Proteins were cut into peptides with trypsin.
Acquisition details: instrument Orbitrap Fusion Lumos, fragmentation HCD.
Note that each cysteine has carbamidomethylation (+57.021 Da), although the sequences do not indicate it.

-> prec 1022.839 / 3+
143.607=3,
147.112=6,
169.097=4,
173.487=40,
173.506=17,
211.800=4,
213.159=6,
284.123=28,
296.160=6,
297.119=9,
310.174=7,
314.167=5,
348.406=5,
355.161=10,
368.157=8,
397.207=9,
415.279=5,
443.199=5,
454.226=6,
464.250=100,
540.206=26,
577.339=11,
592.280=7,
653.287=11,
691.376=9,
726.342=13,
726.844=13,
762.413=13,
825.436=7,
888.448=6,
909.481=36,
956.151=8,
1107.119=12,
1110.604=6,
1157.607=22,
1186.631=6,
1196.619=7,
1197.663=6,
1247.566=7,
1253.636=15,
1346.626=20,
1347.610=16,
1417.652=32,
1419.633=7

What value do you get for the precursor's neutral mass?
Neutral mass = 3 × (m/z − 1.00728) = 3065.495 Da.

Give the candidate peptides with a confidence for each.
(pyro)-QQGAGDLCPSHLVAPADLGSSLFANIPGYK
Match probability: 0.99
Runners-up: none found

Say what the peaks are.
147.11 is y(1)+; 169.10 is AP internal; 213.16 is LV internal; 284.12 is PAD internal; 297.12 is b(3)+; 310.17 is y(2)+; 355.16 is APAD internal; 368.16 is b(4)+; 397.21 is PADL internal; 464.25 is y(4)+; 540.21 is b(6)+; 577.34 is y(5)+; 653.29 is b(7)+; 691.38 is y(6)+; 762.41 is y(7)+; 825.44 is y(16)++; 909.48 is y(8)+; 1196.62 is y(11)+; 1247.57 is b(12)+; 1253.64 is y(12)+; 1346.63 is b(13)+; 1417.65 is b(14)+

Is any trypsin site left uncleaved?
It has none.

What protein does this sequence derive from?
Ubiquitin-like modifier-activating enzyme ATG7 (Atg7, Q9D906), residues 513 to 542.

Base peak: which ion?
The ion observed at m/z 464.250 is y(4)+. It represents the last 4 residues (PGYK), charge 1+.